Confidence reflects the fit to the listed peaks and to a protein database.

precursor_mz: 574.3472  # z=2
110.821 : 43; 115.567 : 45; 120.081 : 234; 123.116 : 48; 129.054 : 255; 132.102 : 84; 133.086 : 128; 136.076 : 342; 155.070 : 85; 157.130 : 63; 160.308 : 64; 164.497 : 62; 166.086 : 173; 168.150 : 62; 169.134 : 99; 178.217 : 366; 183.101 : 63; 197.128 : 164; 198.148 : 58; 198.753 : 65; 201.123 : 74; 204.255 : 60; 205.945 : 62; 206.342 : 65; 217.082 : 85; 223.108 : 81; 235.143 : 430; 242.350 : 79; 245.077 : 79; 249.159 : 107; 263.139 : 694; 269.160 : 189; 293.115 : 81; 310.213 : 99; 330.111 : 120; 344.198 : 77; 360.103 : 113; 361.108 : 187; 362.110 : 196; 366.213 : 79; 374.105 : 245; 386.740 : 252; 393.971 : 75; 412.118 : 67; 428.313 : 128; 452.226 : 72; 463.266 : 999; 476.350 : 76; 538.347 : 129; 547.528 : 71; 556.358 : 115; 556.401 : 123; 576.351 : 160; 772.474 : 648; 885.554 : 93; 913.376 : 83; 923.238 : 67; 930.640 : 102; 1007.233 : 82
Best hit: VYIPVLPPHL
Confidence: 0.99
Next best: -
Modifications: none
Chemical formula: C58H90N12O12
Theoretical neutral mass: 1146.6801 Da
Intensity explained: 48%
Protein: DENN domain-containing protein 1A (DENND1A, Q8TEH3)
Protein positions: 226-235
Species: Homo sapiens
Neutral mass: 1146.680 Da
Residues the ladder does not order: V1-Y2, P4-V5
Assignments:
- 132.102: y1+
- 136.076: immonium Y
- 169.134: int(PV-CO)
- 197.128: int(PV)
- 235.143: a2+
- 263.139: b2+
- 269.160: y2+
- 310.213: int(IPV)
- 366.213: y3+
- 386.740: y7++
- 463.266: y4+
- 576.351: y5+
- 772.474: y7+
- 885.554: y8+

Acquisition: Sampled organism(s): Homo sapiens. The sample: extract: HLA-I bound peptides (immunoprecipitation). Keep in mind that nobody digested this sample with a protease before measuring it. For these measurements the instrument was Orbitrap Fusion Lumos and fragmentation was done by HCD.